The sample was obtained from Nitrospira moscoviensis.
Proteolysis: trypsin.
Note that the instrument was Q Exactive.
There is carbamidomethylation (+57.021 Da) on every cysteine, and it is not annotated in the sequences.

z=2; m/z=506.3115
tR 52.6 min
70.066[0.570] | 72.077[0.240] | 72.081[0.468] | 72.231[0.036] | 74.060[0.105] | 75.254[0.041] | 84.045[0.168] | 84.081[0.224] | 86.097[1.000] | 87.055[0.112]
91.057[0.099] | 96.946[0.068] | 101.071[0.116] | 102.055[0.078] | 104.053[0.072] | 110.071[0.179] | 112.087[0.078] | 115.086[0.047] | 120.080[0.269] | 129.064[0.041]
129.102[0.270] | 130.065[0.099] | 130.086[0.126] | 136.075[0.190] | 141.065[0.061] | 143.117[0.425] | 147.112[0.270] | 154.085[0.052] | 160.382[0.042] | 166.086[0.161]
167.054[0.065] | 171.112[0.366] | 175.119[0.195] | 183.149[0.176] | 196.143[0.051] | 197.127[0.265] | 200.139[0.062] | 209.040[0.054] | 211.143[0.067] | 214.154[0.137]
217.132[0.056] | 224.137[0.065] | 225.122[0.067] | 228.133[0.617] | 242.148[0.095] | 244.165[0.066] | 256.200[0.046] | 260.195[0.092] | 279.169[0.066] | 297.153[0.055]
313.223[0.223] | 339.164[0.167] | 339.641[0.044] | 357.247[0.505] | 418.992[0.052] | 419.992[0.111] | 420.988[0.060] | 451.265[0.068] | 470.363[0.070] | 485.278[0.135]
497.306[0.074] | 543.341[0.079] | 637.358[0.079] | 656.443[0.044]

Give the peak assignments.
147.112 [y1 +K], 260.195 [y2 +L], 357.247 [y3 +P], 543.341 [y5 +SV], 242.148 [b2 +QL], 129.102 [y1-H2O], 130.086 [y1-NH3], 224.137 [b2-H2O], 225.122 [b2-NH3], 339.164 [b3-NH3], 451.265 [b4-H2O], 637.358 [b6-H2O], 101.071 [a1], 214.154 [a2], 497.306 [prec-H2O^2], 70.066 [P immonium], 72.081 [V immonium], 84.045 [Q-NH3 immonium], 84.081 [K-NH3 immonium], 86.097 [L/I immonium], 87.055 [N immonium]

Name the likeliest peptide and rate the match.
QLNLSVPLK
Assignment confidence: 0.99

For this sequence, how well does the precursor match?
A theoretical m/z of 506.3135 puts the error at -3.9 ppm.

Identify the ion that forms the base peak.
The ion at m/z 86.097 is L/I immonium, corresponding to the immonium ion of leucine or isoleucine.

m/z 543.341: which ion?
m/z 543.341 corresponds to y5, i.e. the last 5 residues (SVPLK), charge 1+.